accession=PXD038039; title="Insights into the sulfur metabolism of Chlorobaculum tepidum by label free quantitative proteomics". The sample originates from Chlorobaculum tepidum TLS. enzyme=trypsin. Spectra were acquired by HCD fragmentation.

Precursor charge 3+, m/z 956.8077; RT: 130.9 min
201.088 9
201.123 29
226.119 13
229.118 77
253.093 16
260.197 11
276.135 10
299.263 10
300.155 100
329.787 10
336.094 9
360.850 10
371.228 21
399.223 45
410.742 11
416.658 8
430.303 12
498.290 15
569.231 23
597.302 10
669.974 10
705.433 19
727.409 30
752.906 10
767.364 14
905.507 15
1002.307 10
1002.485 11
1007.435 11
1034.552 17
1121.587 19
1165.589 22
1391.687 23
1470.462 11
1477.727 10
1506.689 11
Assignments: 260.197: y2 +IK, 430.303: y4 +AV, 705.433: y6 +FQ, 905.507: y8 +AE, 1034.552: y9 +E, 1121.587: y10 +S, 1477.727: y14, 229.118: b2 +VE, 300.155: b3 +A, 399.223: b4 +V, 498.290: b5 +V, 1165.589: b11, 1391.687: b13 +PE, 201.123: a2, 371.228: a4, 201.088: int EA, 226.119: int PAG, 253.093: int HD, 276.135: int FQ
Ranking:
  VEAVVVSTQHDPEPAGMSEAEFQAVIK (confidence 0.90)
PTMs: none
Chemical formula: C125H198N32O43S
Share of listed intensity explained: 70%
Cleavages seen: 12 of 26
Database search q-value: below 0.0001
Protein: S-adenosylmethionine synthase (metK, Q8KEG7)
Taxon: Chlorobaculum tepidum
Stretches of unproven order: V1-E2, V6-D11, P12-E13, P14-M17, A20-E21, F22-Q23, A24-V25, I26-K27